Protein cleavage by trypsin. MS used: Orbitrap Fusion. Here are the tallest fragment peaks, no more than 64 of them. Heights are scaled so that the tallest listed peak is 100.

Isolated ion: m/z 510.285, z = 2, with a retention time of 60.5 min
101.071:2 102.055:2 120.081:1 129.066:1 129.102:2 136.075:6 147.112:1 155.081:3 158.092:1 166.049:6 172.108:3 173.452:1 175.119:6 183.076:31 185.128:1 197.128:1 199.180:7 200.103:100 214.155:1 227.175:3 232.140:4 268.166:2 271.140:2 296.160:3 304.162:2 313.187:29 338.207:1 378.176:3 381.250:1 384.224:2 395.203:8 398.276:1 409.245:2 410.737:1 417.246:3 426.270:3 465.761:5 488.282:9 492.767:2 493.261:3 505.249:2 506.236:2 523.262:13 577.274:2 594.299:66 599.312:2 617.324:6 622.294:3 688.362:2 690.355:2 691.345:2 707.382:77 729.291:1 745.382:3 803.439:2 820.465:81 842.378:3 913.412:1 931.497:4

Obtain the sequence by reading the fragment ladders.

Precursor record: m/z 510.285 | charge 2+ | neutral mass 1018.555 Da.

y series read C-terminus first; origin at water plus a proton (19.018):
y1 175.119: +156.101 = R
y2 232.140: +57.021 = G
y3 395.203: +163.063 = Y
y4 523.262: +128.059 = Q
y5 594.299: +71.037 = A
y6 707.382: +113.083 = L/I
y7 820.465: +113.083 = L/I
Between the last y ion and the whole peptide (MH+): 199.10 = possibly A + Q

b series read N-terminus first; origin at a proton (1.007):
b2 200.103: +199.096 = possibly A + Q
b3 313.187: +113.084 = L/I
b4 426.270: +113.083 = L/I

Partial sequence: [199.096 Da]LLAQYGR. Each L may be isoleucine.

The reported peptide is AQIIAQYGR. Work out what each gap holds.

- AQ: calculated 199.096, observed 199.096
Calculated mass 1018.556 Da; observed 1018.555 Da.

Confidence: very high
Fragment assignments: {"Imm-Q": 101.071, "Imm-Y": 136.075, "y1-NH3": 158.092, "a2": 172.108, "y1": 175.119, "b2-NH3": 183.076, "int(IA)": 185.128, "int(II-CO)": 199.180, "b2": 200.103, "int(II)": 227.175, "y2": 232.140, "b3-NH3": 296.160, "b3": 313.187, "y3-NH3": 378.176, "y3": 395.203, "a4": 398.276, "b4-NH3": 409.245, "y7^2+": 410.737, "b4": 426.270, "y4-H2O": 505.249, "y4-NH3": 506.236, "y4": 523.262, "y5-NH3": 577.274, "y5": 594.299, "y6-NH3": 690.355, "y6": 707.382, "y7-NH3": 803.439, "y7": 820.465, "y8-NH3": 931.497}
Probable second peptide in the scan: VGGHAAEYGAEALER (3+, m/z 510.58): y2 304.162, y3 417.246, y4 488.282, y5 617.324, b7 622.294, y6 688.362, y7 745.382, b9 842.378, b10 913.412